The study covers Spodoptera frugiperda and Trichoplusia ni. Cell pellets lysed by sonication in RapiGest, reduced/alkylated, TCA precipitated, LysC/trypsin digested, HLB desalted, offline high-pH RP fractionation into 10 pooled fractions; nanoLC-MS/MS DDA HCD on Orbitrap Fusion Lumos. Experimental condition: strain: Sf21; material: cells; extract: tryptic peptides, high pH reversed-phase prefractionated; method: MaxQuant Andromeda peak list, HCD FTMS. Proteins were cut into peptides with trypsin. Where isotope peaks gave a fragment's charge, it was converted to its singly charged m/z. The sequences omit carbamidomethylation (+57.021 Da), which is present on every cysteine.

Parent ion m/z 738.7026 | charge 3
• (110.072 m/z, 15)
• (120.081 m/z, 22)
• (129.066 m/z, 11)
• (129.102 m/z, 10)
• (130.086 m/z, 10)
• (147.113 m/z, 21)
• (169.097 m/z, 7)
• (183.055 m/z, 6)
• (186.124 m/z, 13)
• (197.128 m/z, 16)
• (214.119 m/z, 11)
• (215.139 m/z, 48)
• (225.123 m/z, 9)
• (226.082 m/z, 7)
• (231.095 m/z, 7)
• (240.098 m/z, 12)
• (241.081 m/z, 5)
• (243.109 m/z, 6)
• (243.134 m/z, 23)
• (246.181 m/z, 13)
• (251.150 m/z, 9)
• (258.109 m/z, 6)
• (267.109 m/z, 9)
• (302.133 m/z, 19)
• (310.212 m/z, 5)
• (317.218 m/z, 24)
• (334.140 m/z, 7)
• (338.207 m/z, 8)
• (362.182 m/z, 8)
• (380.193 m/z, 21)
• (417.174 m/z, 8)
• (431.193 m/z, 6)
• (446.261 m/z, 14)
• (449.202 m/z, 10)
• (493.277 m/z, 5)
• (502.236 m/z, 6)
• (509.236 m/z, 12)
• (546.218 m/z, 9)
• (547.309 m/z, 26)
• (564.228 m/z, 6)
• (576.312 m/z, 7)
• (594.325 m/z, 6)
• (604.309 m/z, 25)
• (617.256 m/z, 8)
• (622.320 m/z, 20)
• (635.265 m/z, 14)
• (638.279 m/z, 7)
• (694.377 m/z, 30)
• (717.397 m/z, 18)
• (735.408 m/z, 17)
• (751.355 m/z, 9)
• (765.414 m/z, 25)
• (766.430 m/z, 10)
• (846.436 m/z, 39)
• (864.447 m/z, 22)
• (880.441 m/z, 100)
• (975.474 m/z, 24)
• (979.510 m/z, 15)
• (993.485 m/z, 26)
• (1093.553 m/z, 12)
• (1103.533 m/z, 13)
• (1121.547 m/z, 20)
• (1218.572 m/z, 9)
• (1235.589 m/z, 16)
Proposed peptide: ELIEHLEEQNVDAFTEAVK
ID confidence: near certain
Calculated mass: 2213.0852 Da
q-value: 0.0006
Protein's organism: Spodoptera frugiperda
Peak assignments: 110.07: immonium H, 120.08: immonium F, 129.10: y1-H2O, 130.09: y1-NH3, 147.11: y1, 186.12: int NV-CO, 214.12: int NV, 215.14: a2, 225.12: b2-H2O, 240.10: int EQ-H2O, 243.11: int QN, 243.13: b2, 246.18: y2, 251.15: int HL, 258.11: int EQ, 267.11: int EH, 302.13: int TEA, 317.22: y3, 334.14: int DAF, 338.21: b3-H2O, 362.18: int IEH-H2O, 380.19: int IEH, 446.26: y4, 449.20: int AFTE, 493.28: int LIEH, 509.24: int EHLE, 547.31: y5, 594.33: a5, 604.31: b5-H2O, 622.32: b5, 694.38: y6, 717.40: b6-H2O, 735.41: b6, 765.41: y7, 846.44: b7-H2O, 864.45: b7, 880.44: y8, 975.47: b8-H2O, 979.51: y9, 993.49: b8, 1093.55: y10, 1103.53: b9-H2O, 1121.55: b9, 1218.57: b10-NH3, 1235.59: b10